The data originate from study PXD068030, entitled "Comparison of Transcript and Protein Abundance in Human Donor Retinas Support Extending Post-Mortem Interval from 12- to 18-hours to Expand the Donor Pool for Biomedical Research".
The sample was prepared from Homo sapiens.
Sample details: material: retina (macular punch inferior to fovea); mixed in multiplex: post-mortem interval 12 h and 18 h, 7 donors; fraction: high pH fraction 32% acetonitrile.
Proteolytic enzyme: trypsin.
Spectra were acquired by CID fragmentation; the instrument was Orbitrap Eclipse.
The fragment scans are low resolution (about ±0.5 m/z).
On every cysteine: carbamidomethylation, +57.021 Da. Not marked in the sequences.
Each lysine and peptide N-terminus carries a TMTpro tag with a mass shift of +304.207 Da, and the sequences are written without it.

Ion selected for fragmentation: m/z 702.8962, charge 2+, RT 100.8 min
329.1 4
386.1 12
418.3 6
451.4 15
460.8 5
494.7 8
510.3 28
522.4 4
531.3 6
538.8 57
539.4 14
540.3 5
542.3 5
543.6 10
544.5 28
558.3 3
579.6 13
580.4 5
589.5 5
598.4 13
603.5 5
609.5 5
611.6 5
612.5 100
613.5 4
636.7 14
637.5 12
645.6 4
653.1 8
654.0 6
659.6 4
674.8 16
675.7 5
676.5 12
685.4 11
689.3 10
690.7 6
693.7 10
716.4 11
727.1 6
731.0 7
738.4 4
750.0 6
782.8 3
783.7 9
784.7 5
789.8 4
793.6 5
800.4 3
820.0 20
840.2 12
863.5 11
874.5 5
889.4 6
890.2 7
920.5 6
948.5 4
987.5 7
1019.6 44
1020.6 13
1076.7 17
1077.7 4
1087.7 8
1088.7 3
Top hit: LIGQFGVGFY, probability 70% / IIGQFGVGFY, probability 30%
The I/L forms fit the peaks equally well.
Explained peaks, assuming the first: 329.1 = y2, 386.1 = y3, 542.3 = y5, 689.3 = y6, 874.5 = y8, 987.5 = y9, 418.3 = b1, 531.3 = b2, 716.4 = b4, 863.5 = b5, 920.5 = b6, 1019.6 = b7, 1076.7 = b8, 800.4 = y7-NH3, 693.7 = p-H2O(2+), 1020.6 = b7 13C, 1077.7 = b8 13C